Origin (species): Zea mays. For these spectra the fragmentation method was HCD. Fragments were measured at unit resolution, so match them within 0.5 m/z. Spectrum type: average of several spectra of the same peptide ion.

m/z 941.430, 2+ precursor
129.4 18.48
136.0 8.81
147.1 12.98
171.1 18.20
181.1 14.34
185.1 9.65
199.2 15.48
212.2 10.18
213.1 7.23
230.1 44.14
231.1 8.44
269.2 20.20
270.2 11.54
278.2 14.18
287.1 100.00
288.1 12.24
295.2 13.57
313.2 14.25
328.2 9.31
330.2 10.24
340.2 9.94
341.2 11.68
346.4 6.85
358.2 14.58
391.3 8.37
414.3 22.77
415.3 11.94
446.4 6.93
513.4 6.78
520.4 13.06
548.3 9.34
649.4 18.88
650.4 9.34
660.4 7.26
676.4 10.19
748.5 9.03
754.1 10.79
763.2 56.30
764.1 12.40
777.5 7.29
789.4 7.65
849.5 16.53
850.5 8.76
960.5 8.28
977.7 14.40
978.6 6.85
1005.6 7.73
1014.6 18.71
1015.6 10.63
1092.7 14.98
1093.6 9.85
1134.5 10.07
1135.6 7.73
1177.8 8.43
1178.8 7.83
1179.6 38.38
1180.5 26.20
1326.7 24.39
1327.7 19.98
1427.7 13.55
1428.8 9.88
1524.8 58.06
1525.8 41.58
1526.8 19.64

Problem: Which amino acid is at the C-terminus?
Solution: That is lysine (K).

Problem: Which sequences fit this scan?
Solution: DNGAPTFSDQTVEEIMK
Estimated probability: 99%

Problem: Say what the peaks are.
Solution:
147.1 → y1 +K
278.2 → y2 +M
391.3 → y3 +I
520.4 → y4 +E
649.4 → y5 +E
748.5 → y6 +V
849.5 → y7 +T
977.7 → y8 +Q
1092.7 → y9 +D
1179.6 → y10 +S
1326.7 → y11 +F
1427.7 → y12 +T
1524.8 → y13 +P
763.2 → y13^2
230.1 → b2 +DN
287.1 → b3 +G
358.2 → b4 +A
1134.5 → b11
960.5 → y8-17
754.1 → y13-18^2
789.4 → y14-18^2
212.2 → b2-18
269.2 → b3-18
340.2 → b4-18
341.2 → b4-17
330.2 → a4
1005.6 → a10
650.4 → y5 13C
850.5 → y7 13C
978.6 → y8 13C
1093.6 → y9 13C
1135.6 → b11 13C
1180.5 → y10 13C
1327.7 → y11 13C
1428.8 → y12 13C
1525.8 → y13 13C

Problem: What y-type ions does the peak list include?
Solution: y1, y2, y3, y4, y5, y6, y7, y8, y9, y10, y11, y12 and y13.

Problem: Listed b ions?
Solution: b2, b3, b4 and b11.

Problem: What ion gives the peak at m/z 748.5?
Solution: m/z 748.5 is due to y6, that is, the last 6 residues (VEEIMK), charge 1+.

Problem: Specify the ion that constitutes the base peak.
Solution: m/z 287.1 is assigned as b3, that is, the first 3 residues (DNG), charge 1+.